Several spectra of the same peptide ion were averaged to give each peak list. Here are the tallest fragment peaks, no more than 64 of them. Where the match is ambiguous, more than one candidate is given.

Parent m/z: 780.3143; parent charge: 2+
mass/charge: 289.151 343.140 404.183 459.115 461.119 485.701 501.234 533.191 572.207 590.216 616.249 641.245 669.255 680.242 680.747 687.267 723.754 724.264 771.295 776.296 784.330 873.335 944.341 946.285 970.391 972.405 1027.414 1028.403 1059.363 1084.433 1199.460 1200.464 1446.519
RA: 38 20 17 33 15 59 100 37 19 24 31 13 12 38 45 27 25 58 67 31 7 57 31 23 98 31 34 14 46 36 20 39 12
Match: ISC[Carbamidomethyl]DGGPPC[Carbamidomethyl]DPDNR
Probability correct: 0.99
Other candidates: none close
Elemental formula: C60H94N20O25S2 | Monoisotopic mass: 1558.6140 Da | Share of listed intensity explained: 82% | Backbone bonds with an ion: 12 of 13 | Order not shown by the fragments: N13-R14
Labelled peaks: 289.151 y2 | 404.183 y3 | 501.234 y4 | 616.249 y5 | 776.296 y6 | 873.335 y7 | 970.391 y8 | 485.701 y8²⁺ | 1027.414 y9 | 1084.433 y10 | 1199.460 y11 | 680.242 y12²⁺ | 1446.519 y13 | 723.754 y13²⁺ | 533.191 b5 | 590.216 b6 | 687.267 b7 | 784.330 b8 | 944.341 b9 | 1059.363 b10 | 343.140 b3-H2O | 572.207 b6-H2O | 669.255 b7-H2O | 771.295 parent-H2O²⁺ | 680.747 y12²⁺ 13C | 1028.403 y9 13C

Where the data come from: Taxonomy: Zea mays. The method of fragmentation was CID.